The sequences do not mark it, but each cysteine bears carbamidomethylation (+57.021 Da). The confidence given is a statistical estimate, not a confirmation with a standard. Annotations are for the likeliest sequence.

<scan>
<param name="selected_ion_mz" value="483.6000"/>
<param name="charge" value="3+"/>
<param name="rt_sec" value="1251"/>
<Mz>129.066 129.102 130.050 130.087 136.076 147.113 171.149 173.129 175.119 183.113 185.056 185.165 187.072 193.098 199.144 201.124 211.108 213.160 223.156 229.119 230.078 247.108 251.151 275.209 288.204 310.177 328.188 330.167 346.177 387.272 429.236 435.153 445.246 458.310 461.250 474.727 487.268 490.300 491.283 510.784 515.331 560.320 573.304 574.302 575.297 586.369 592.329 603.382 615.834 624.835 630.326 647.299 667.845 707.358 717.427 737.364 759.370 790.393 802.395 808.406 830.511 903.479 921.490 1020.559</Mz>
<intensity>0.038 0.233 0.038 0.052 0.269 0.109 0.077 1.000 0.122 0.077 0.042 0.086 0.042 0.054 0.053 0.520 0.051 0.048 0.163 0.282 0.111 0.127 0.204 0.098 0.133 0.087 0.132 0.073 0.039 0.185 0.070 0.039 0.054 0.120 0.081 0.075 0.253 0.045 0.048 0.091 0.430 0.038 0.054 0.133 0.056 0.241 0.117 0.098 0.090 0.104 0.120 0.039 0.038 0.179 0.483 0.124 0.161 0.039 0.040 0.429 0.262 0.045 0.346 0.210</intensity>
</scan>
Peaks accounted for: [(173.13, "a2"), (201.12, "b2"), (808.41, "y7"), (921.49, "y8"), (229.12, "internal-VE"), (129.10, "y1-18"), (1020.56, "y9"), (707.36, "y6"), (328.19, "internal-VEV"), (592.33, "y5"), (147.11, "y1"), (624.84, "y11^2"), (275.21, "y2"), (510.78, "y9^2"), (615.83, "y11-18^2"), (310.18, "internal-VEV-18"), (185.17, "internal-VL-28"), (461.25, "y8^2"), (171.15, "internal-VV-28"), (183.11, "b2-18"), (330.17, "b3"), (429.24, "b4"), (199.14, "internal-VV"), (130.09, "y1-17"), (211.11, "internal-VE-18"), (213.16, "internal-VL"), (491.28, "y4"), (903.48, "y8-18"), (790.39, "y7-18"), (560.32, "y10^2")]
Possible sequences:
1. TVEVVLTDTSEKK (prob. 0.99)
Mods: none
Elemental formula: C62H109N15O24
Error: +0.8 ppm
Explained intensity: 52%
Cleavages seen: 10 of 12
Neutral mass: 1447.778 Da
Order not fixed by the main ion series: T1-V2, S10-E11
Probable second peptide in the scan: HLNITLTR, 2+, precursor 484.29. Ions: y1 175.12, b2 251.15, y4 490.30, y5 603.38, y6 717.43, y7 830.51

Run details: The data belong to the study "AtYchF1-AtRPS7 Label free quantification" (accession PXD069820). The origin of the sample is Arabidopsis thaliana. Label-free proteomics of Arabidopsis seedlings overexpressing AtYchF1 or AtRPS7 in their respective knockdown mutant backgrounds. Lines expressing interaction-deficient mutant forms are included to assess the functional significance of the YchF1–RPS7 interaction, with Columbia wild type as a control. Sample details: material: whole seedlings; time: 11 days old. Digestion of the proteins employed trypsin. The instrument was Orbitrap Fusion Lumos, and the fragmentation method was HCD.